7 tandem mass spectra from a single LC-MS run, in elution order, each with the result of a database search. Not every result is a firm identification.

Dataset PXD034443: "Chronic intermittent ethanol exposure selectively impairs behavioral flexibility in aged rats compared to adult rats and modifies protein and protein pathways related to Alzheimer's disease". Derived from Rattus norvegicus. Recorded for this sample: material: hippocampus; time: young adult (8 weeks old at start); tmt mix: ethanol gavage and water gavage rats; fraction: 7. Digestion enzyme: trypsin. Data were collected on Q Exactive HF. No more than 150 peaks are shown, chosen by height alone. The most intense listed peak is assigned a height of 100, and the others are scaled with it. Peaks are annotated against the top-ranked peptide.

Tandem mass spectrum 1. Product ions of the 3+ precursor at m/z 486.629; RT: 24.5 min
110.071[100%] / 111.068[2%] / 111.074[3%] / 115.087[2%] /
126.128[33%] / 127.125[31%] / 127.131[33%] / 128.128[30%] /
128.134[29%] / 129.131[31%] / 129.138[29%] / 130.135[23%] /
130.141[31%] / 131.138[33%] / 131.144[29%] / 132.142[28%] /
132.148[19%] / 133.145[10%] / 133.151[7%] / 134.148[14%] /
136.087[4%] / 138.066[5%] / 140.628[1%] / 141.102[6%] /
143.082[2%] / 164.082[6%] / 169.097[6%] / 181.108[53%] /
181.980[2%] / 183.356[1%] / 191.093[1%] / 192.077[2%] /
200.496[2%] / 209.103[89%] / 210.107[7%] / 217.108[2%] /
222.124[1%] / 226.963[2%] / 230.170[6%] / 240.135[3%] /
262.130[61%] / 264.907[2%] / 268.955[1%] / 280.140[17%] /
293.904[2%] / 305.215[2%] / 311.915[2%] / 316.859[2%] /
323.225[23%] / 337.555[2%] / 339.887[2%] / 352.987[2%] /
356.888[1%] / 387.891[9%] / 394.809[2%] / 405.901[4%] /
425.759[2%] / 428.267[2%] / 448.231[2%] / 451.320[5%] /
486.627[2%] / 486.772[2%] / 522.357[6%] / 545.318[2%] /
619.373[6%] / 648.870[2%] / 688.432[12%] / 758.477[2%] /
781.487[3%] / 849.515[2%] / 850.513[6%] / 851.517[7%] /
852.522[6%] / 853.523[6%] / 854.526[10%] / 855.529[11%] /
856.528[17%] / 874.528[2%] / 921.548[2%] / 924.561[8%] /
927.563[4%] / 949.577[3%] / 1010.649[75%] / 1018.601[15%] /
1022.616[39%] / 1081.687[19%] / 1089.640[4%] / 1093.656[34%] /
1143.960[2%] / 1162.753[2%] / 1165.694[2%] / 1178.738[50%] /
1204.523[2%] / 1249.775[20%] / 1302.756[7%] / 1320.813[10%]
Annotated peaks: no ion series assigned
Peptide: unidentified

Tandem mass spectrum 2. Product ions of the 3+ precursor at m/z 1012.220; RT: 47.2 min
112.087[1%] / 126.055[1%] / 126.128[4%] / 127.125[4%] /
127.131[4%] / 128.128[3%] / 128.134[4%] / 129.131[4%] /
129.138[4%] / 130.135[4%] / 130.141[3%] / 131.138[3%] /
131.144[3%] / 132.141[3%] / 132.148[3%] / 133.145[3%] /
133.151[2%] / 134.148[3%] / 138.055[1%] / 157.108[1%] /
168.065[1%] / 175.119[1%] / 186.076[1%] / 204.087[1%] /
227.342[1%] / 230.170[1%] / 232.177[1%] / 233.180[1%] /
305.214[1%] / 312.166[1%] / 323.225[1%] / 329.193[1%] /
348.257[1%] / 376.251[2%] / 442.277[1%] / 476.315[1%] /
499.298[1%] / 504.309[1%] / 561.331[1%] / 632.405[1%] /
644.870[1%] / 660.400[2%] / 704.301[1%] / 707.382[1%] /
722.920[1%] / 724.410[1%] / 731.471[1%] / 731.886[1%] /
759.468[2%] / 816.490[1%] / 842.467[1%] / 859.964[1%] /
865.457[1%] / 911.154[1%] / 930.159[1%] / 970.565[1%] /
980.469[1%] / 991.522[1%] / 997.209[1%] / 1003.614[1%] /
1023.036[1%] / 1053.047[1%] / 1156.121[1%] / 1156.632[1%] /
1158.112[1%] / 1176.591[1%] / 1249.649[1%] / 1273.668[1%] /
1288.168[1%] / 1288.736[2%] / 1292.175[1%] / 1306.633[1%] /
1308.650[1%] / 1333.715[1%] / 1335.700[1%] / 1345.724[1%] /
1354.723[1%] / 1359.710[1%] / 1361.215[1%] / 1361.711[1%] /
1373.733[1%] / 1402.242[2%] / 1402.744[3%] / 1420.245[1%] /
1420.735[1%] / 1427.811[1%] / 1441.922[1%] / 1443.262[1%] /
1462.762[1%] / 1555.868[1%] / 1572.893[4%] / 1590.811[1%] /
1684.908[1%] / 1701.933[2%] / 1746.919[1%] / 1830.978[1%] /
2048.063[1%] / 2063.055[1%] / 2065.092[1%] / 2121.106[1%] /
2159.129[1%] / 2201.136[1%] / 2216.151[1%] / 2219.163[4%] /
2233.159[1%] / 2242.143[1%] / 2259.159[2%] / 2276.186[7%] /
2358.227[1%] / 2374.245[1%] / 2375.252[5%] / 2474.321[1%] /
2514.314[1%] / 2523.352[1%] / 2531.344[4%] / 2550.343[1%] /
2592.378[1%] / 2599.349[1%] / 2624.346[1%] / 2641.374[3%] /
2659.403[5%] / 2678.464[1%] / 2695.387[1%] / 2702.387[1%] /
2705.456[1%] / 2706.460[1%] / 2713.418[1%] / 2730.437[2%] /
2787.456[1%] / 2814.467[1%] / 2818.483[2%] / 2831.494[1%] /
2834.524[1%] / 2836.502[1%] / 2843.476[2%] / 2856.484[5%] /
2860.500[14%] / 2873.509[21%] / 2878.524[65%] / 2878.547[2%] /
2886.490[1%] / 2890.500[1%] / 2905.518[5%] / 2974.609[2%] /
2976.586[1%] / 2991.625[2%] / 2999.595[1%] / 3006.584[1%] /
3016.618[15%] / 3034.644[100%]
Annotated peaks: no ion series assigned
Peptide: not identified

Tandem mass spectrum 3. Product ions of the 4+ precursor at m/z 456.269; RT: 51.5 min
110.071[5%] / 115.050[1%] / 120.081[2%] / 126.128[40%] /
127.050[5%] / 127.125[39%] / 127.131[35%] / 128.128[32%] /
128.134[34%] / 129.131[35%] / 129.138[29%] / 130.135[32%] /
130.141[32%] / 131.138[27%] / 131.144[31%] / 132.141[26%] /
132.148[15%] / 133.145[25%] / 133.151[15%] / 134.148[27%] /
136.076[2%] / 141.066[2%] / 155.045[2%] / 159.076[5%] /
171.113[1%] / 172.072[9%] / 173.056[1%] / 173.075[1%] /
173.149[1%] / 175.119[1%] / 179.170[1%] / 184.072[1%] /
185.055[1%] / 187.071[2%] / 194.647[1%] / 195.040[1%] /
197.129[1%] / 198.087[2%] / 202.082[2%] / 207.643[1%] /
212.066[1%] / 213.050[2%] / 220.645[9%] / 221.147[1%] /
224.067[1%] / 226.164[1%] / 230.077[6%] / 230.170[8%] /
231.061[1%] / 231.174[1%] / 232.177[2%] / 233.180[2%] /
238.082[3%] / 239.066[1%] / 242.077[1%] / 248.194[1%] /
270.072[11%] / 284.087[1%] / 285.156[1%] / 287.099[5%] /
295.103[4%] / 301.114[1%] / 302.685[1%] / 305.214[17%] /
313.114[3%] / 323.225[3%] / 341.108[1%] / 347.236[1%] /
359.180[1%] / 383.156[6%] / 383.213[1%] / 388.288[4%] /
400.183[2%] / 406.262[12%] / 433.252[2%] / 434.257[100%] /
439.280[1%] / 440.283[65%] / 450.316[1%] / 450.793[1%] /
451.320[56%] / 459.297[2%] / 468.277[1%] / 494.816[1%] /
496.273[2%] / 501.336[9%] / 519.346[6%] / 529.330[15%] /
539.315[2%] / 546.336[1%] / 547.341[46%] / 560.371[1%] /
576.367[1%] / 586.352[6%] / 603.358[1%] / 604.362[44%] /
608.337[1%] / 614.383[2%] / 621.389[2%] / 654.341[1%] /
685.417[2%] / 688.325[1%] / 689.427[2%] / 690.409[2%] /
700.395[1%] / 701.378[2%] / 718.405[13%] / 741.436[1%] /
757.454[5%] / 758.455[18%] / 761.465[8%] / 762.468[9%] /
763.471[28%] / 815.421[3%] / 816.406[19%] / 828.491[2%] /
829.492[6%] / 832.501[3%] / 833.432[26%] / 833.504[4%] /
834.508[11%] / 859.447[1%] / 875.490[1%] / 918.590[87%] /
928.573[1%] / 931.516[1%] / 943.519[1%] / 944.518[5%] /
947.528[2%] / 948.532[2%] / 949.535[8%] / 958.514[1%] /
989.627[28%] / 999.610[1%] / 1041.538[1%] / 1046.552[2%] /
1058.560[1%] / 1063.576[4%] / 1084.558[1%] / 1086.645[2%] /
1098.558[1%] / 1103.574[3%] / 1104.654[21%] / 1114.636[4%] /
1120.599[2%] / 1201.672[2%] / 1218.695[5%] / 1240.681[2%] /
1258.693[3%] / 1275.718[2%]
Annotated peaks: no ion series assigned
Peptide: unknown

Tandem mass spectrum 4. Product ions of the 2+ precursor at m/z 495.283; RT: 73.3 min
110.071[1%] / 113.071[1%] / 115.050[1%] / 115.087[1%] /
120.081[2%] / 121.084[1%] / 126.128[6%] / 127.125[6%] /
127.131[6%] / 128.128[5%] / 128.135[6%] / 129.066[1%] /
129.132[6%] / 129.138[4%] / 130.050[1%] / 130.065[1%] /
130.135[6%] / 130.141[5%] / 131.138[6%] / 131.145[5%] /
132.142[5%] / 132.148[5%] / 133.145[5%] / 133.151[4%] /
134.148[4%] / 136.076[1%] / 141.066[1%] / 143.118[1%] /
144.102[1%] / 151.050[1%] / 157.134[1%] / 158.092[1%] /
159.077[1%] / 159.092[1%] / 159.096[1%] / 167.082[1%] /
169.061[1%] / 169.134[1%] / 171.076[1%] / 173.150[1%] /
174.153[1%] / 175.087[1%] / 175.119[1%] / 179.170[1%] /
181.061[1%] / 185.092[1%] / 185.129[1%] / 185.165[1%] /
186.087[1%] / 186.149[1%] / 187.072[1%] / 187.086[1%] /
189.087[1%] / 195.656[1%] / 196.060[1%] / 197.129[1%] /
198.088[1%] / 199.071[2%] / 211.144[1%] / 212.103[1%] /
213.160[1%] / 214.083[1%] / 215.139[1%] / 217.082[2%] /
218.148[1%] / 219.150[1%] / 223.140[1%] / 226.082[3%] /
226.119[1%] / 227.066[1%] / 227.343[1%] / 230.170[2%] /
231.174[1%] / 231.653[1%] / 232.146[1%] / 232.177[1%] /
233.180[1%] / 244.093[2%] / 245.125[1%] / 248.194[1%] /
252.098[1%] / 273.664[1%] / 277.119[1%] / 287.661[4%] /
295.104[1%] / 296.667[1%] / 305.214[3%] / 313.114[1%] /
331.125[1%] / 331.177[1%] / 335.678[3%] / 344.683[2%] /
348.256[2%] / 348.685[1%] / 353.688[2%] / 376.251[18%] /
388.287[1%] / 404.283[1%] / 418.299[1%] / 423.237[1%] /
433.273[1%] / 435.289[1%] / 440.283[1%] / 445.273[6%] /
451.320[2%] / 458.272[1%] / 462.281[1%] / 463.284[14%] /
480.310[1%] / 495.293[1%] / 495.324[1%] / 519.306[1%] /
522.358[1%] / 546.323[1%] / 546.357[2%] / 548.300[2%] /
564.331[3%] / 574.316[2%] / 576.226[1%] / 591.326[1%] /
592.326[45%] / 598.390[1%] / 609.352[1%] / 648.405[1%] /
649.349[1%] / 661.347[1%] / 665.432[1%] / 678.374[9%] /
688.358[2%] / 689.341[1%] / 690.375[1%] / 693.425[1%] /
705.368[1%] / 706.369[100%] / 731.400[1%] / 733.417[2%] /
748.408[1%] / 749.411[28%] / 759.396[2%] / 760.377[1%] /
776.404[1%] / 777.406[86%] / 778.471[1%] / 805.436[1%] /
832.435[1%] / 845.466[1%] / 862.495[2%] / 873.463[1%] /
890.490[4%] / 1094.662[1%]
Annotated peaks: no ion series assigned
Peptide: not identified

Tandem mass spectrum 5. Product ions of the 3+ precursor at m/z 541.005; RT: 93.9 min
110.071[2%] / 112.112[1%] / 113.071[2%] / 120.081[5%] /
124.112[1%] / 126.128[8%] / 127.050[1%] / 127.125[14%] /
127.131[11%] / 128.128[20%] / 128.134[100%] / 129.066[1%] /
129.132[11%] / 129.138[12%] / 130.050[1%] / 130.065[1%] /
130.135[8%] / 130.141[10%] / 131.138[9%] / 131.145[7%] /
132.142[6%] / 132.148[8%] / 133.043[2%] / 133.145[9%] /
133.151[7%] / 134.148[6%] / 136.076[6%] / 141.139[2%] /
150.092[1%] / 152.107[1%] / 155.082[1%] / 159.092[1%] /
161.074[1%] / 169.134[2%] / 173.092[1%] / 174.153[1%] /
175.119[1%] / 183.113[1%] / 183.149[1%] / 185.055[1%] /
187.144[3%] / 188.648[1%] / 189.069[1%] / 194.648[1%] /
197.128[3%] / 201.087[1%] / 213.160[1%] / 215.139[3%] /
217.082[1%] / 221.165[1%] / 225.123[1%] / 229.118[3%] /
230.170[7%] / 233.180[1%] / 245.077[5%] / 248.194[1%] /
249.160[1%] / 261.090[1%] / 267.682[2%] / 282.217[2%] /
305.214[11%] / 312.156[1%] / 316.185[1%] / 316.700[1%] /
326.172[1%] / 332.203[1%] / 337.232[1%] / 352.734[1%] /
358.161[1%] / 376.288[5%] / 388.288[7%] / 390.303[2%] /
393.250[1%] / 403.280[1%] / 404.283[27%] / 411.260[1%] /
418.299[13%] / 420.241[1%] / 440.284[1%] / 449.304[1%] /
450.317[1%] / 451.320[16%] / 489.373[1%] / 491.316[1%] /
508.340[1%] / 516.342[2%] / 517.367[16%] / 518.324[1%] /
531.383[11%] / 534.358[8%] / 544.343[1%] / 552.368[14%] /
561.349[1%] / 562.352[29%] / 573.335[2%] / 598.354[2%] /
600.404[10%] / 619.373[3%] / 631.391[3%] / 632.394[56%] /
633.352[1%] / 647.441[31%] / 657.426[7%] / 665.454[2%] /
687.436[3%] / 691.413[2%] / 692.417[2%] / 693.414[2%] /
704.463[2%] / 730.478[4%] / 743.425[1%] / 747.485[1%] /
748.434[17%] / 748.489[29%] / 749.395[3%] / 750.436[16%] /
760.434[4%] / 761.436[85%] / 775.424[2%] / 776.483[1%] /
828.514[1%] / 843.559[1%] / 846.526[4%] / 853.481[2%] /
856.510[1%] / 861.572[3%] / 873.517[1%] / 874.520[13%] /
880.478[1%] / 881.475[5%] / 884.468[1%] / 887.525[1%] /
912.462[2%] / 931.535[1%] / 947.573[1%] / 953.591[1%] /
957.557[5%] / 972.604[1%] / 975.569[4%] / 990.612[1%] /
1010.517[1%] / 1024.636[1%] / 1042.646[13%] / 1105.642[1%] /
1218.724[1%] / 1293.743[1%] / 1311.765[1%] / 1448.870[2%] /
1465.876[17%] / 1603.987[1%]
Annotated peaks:
mz,ion
451.320,y1
508.340,y2
404.283,b1
517.367,b2
491.316,y2-NH3
376.288,a1
489.373,a2
305.214,tag ion
126.128,reporter
127.125,reporter
127.131,reporter
128.128,reporter
128.134,reporter
129.132,reporter
129.138,reporter
130.135,reporter
130.141,reporter
131.138,reporter
131.145,reporter
132.142,reporter
132.148,reporter
133.145,reporter
133.151,reporter
134.148,reporter
Peptide: (tmtpro)-VIMVPATPGK(tmtpro)
Estimated confidence: 55%

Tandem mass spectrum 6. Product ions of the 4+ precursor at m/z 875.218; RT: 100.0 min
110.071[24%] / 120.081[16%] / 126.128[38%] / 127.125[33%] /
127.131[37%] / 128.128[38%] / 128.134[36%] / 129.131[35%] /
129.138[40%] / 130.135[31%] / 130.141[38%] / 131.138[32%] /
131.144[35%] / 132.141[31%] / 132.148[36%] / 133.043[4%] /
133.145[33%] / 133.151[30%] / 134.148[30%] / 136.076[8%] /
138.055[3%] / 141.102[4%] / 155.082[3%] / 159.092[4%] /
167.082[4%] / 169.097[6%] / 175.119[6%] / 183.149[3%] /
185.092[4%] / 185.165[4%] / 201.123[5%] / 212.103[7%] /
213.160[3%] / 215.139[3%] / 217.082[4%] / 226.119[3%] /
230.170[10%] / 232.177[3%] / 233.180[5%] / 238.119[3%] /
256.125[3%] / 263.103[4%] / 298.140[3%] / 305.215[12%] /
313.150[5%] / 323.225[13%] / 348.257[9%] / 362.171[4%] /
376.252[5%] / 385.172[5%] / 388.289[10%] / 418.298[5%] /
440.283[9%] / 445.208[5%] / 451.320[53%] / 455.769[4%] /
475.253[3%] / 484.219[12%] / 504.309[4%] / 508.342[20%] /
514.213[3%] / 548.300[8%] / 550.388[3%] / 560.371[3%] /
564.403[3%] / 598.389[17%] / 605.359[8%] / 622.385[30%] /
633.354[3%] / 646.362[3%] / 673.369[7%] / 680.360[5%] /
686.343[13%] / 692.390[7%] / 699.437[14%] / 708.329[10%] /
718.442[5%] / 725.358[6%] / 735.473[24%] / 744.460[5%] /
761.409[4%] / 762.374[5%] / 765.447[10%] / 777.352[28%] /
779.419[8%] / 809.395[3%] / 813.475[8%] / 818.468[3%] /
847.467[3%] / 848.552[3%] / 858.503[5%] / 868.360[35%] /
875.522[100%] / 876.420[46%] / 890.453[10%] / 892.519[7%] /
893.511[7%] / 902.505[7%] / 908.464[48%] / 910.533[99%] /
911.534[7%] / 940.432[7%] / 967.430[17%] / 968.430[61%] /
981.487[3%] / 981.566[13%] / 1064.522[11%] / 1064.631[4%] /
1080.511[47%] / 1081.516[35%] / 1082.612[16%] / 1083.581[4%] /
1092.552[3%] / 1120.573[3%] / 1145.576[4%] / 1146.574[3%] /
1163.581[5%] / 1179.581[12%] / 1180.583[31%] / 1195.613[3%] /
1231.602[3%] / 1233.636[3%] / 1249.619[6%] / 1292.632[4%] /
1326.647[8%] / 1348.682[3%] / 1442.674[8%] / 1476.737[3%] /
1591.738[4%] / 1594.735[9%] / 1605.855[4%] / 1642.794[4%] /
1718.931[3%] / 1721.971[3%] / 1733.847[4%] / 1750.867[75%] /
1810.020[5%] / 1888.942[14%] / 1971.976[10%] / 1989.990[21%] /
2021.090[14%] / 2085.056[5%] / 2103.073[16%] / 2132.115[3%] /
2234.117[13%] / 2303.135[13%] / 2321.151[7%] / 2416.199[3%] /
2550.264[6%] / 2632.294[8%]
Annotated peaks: no ion series assigned
Peptide: not identified

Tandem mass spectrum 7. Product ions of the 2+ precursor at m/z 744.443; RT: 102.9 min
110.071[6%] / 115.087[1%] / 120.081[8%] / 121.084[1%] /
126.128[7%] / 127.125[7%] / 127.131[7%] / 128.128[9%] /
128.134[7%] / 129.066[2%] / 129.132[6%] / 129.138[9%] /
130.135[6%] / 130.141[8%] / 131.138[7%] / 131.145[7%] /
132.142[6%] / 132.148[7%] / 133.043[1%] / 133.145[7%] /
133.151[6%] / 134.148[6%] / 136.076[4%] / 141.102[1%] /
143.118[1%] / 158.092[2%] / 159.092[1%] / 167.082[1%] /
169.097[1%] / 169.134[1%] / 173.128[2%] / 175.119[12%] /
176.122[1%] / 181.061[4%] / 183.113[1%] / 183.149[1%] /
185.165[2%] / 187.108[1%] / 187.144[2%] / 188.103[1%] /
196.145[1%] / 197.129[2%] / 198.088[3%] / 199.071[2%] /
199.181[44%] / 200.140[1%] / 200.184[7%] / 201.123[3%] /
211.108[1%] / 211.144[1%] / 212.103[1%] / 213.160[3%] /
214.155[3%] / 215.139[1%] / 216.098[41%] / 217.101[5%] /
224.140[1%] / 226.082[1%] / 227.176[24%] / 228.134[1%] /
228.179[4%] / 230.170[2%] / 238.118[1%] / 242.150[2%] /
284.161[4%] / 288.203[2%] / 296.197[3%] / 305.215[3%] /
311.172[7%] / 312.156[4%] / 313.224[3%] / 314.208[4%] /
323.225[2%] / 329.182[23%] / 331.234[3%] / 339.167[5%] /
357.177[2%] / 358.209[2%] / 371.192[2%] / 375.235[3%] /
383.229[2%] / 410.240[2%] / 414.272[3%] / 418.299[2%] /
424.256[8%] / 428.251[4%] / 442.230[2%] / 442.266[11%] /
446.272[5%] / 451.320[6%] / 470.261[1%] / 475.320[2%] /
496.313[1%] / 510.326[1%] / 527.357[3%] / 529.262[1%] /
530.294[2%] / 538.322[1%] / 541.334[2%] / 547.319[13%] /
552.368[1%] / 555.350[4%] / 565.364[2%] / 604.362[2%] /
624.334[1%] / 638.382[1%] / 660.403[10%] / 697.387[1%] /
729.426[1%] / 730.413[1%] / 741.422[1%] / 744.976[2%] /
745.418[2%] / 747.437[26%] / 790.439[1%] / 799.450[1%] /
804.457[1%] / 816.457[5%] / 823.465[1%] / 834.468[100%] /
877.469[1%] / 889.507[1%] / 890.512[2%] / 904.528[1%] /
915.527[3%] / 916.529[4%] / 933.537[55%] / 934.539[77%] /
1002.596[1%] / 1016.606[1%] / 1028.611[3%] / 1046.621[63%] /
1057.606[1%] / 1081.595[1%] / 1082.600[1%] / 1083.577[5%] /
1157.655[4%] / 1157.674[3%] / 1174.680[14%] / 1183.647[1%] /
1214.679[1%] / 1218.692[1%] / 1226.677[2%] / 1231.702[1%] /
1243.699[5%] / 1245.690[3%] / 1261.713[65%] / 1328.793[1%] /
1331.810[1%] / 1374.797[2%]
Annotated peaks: no ion series assigned
Peptide: none found